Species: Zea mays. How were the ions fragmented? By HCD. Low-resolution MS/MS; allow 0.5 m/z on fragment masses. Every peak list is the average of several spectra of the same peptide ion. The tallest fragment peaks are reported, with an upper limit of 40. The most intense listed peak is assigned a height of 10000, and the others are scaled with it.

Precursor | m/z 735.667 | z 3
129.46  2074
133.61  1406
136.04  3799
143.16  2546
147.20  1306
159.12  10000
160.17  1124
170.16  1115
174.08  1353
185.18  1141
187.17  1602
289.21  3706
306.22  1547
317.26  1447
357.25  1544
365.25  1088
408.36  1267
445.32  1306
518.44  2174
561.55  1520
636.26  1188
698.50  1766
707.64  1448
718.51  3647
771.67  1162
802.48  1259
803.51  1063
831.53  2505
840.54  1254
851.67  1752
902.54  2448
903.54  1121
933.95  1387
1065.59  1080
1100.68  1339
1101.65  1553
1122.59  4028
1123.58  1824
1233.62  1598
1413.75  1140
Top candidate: GIWFC(cam)GAYQGYGFHEDGLK (confidence 99%)
Mods: carbamidomethylation on C5 | Chemical formula: C103H137N25O28S | Theoretical neutral mass: 2203.9786 Da | Share of listed intensity explained: 52% | Backbone bonds with an ion: 10 of 18
Marked peaks:
129.46  2074 (unassigned)
133.61  1406 (unassigned)
136.04  3799 (Y immonium)
143.16  2546 (a2)
147.20  1306 (y1)
159.12  10000 (W immonium)
160.17  1124 (unassigned)
170.16  1115 (unassigned)
174.08  1353 (unassigned)
185.18  1141 (unassigned)
187.17  1602 (unassigned)
289.21  3706 (unassigned)
306.22  1547 (unassigned)
317.26  1447 (y3)
357.25  1544 (b3)
365.25  1088 (unassigned)
408.36  1267 (unassigned)
445.32  1306 (unassigned)
518.44  2174 (unassigned)
561.55  1520 (unassigned)
636.26  1188 (unassigned)
698.50  1766 (y6)
707.64  1448 (y12++)
718.51  3647 (unassigned)
771.67  1162 (y14++)
802.48  1259 (unassigned)
803.51  1063 (unassigned)
831.53  2505 (unassigned)
840.54  1254 (unassigned)
851.67  1752 (y15++)
902.54  2448 (y8)
903.54  1121 (y8 isotope)
933.95  1387 (unassigned)
1065.59  1080 (y9)
1100.68  1339 (unassigned)
1101.65  1553 (unassigned)
1122.59  4028 (y10)
1123.58  1824 (y10 isotope)
1233.62  1598 (y11-NH3)
1413.75  1140 (y12)